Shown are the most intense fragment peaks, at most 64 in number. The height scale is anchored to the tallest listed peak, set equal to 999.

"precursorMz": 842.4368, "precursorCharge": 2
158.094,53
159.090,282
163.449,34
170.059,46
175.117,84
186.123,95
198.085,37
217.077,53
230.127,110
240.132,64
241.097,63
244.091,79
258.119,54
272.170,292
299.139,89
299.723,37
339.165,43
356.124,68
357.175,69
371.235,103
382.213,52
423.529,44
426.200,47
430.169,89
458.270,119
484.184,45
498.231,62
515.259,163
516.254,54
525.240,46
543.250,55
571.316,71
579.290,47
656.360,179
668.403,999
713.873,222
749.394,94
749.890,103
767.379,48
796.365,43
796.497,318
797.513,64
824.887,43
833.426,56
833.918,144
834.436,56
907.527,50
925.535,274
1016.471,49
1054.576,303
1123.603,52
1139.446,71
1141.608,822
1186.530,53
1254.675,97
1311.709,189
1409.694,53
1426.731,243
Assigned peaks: 175.117 -> y1, 272.170 -> y2, 371.235 -> y3, 458.270 -> y4, 668.403 -> y6, 796.497 -> y7, 925.535 -> y8, 1054.576 -> y9, 1141.608 -> y10, 571.316 -> y10²⁺, 1254.675 -> y11, 1311.709 -> y12, 656.360 -> y12²⁺, 1426.731 -> y13, 713.873 -> y13²⁺, 749.394 -> y14²⁺, 258.119 -> b2, 430.169 -> b4, 543.250 -> b5, 1016.471 -> b9, 158.094 -> y1-NH3, 907.527 -> y8-H2O, 1123.603 -> y10-H2O, 1409.694 -> y13-NH3, 356.124 -> b3-NH3, 525.240 -> b5-H2O, 230.127 -> a2, 515.259 -> a5, 833.426 -> prec-H2O²⁺, 833.918 -> prec-NH3²⁺, 217.077 -> internal SE, 244.091 -> internal AN[Deamidated]G, 357.175 -> internal AN[Deamidated]GL, 159.090 -> immonium W, 749.890 -> y14²⁺+i
Interpretation: WAN[Deamidated]GLSEEKPLSVPR, 99%
Modified residues: deamidation on N3 | Molecular formula: C75H118N20O24 | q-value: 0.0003 | Protein: Transmembrane protein 161A (TMEM161A, Q9NX61) | Taxon: Homo sapiens | Neutral mass: 1682.859 Da | Residues the ladder does not order: P10-L11

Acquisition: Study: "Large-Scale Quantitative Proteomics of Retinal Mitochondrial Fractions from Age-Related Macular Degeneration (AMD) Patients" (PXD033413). Sample source (organism): Homo sapiens. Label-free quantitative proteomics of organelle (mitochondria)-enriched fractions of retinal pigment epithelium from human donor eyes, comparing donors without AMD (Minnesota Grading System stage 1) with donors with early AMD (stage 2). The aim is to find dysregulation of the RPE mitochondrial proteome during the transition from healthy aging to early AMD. The sample: material: retinal pigment epithelium, organelle-enriched fraction; clinical group: early AMD (Minnesota Grading System stage 2). The digesting enzyme was trypsin. Acquired on Orbitrap Fusion Lumos.